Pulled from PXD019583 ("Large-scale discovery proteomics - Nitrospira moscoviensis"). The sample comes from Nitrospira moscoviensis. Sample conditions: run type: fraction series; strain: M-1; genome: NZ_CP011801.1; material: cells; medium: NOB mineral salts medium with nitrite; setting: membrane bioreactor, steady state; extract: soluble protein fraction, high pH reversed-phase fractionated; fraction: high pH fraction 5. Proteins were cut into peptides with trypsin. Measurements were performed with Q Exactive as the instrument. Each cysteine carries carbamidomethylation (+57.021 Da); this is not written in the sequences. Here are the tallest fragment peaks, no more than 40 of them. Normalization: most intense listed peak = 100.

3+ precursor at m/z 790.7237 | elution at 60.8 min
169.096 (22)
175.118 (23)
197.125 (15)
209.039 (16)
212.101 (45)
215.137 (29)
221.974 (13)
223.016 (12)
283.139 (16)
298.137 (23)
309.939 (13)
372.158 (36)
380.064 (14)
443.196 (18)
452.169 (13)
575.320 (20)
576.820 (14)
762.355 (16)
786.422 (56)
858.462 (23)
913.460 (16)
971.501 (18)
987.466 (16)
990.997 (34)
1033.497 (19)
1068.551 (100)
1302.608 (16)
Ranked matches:
1) EIM[+15.9949]AYRPQPAEPNAPNWTIR (90%)
Formula: C105H160N30O31S
Monoisotopic mass: 2369.1586 Da
Intensity explained: 71%
Protein: Galactose-1-phosphate uridylyltransferase (galT, A0A0K2GGP8)
Position in protein: 54-73
Species: Nitrospira moscoviensis
Observed mass: 2369.149 Da
Order not shown by the fragments: E1-M3, A4-E11, N13-A14, P15-I19
Peak annotations:
m/z 1068.551: y(9)+
m/z 786.422: y(6)+
m/z 212.101: internal-PN
m/z 372.158: b(3)-H2O+
m/z 990.997: y(17)++
m/z 215.137: a(2)+
m/z 298.137: internal-PAE
m/z 175.118: y(1)+
m/z 169.096: internal-PA
m/z 971.501: y(8)+
m/z 443.196: b(4)-H2O+
m/z 1302.608: b(11)+
m/z 987.466: b(8)-H2O+
m/z 283.139: internal-PNA
m/z 762.355: b(6)-H2O+